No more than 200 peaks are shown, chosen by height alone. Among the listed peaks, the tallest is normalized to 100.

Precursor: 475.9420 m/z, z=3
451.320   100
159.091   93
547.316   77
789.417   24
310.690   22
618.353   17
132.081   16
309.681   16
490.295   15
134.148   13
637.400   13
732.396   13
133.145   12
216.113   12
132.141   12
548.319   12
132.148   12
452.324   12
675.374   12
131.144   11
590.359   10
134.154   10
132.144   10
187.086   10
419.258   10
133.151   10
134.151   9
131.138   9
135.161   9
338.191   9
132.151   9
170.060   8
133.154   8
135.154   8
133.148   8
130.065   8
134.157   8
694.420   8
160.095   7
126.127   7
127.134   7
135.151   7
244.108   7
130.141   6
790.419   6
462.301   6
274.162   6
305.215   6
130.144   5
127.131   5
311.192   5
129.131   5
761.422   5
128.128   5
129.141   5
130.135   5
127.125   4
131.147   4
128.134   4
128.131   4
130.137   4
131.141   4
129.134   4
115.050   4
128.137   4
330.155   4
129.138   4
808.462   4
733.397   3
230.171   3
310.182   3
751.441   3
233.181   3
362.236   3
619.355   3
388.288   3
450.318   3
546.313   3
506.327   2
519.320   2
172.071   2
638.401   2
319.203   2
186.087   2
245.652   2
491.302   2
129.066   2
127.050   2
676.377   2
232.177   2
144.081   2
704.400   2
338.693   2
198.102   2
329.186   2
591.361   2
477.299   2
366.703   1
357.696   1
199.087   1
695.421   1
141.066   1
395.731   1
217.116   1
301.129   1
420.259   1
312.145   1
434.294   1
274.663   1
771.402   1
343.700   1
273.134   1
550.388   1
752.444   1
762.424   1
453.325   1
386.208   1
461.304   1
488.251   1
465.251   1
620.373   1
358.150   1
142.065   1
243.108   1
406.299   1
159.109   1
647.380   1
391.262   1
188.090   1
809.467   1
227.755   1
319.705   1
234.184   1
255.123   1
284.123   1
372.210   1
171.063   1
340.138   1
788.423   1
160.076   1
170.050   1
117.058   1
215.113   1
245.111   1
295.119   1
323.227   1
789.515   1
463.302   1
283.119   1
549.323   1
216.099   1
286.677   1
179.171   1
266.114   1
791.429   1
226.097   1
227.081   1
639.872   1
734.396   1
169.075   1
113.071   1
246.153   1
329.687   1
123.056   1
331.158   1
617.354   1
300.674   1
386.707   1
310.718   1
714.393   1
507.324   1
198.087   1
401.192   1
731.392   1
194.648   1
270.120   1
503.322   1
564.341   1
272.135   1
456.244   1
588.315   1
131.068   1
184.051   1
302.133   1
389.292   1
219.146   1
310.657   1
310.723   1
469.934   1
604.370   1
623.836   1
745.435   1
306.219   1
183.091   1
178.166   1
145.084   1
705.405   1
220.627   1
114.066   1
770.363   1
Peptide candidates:
- [TMTpro]-GGAGAGGGWK[TMTpro] - 99%
Bond coverage: 9 of 9; Protein's organism: Homo sapiens; Residues whose order the peaks leave open: none
Labelled peaks:
y1+ 451.320
y2+ 637.400
y2++ 319.203
y3+ 694.420
y4+ 751.441
y5+ 808.462
b1+ 362.236
b2+ 419.258
b3+ 490.295
b4+ 547.316
b5+ 618.353
b6+ 675.374
b7+ 732.396
b8+ 789.417
y1-NH3+ 434.294
y2-NH3+ 620.373
y2-NH3++ 310.690
b8-H2O+ 771.402
a2+ 391.262
a3+ 462.301
a4+ 519.320
a5+ 590.359
a6+ 647.380
a7+ 704.400
a8+ 761.422
parent-H2O+++ 469.934
internal GG 115.050
internal GA 129.066
internal GGG 172.071
internal GAG 186.087
internal GW-CO 216.113
internal GAGG 243.108
internal GW 244.108
internal GGW 301.129
internal GGGW 358.150
imm. W 159.091
cleaved tag 305.215
tag reporter 126.127
tag reporter 127.125
tag reporter 127.131
tag reporter 127.134
tag reporter 128.128
tag reporter 128.131
tag reporter 128.134
tag reporter 128.137
tag reporter 129.131
tag reporter 129.134
tag reporter 129.138
tag reporter 129.141
tag reporter 130.135
tag reporter 130.137
tag reporter 130.141
tag reporter 130.144
tag reporter 131.138
tag reporter 131.141
tag reporter 131.144
tag reporter 131.147
tag reporter 132.141
tag reporter 132.144
tag reporter 132.148
tag reporter 132.151
tag reporter 133.145
tag reporter 133.148
tag reporter 133.151
tag reporter 133.154
tag reporter 134.148
tag reporter 134.151
tag reporter 134.154
tag reporter 134.157
tag reporter 135.151
tag reporter 135.154
tag reporter 135.161
imm. W isotope 160.095
internal GW-CO isotope 217.116
internal GW isotope 245.111
internal GGW isotope 302.133
cleaved tag isotope 306.219
y2-NH3++ isotope 311.192
y2++ isotope 319.705
b2+ isotope 420.259
y1+ isotope 452.324
y1+ 2nd isotope 453.325
a3+ isotope 463.302
b3+ isotope 491.302
b4+ isotope 548.319
b4+ 2nd isotope 549.323
a5+ isotope 591.361
b5+ isotope 619.355
y2+ isotope 638.401
b6+ isotope 676.377
y3+ isotope 695.421
a7+ isotope 705.405
b7+ isotope 733.397
b7+ 2nd isotope 734.396
y4+ isotope 752.444
a8+ isotope 762.424
b8+ isotope 790.419
b8+ 2nd isotope 791.429
y5+ isotope 809.467

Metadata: The sample material stems from Homo sapiens. Sample details: material: cells. The proteins were cleaved with trypsin. Precursors were fragmented using HCD.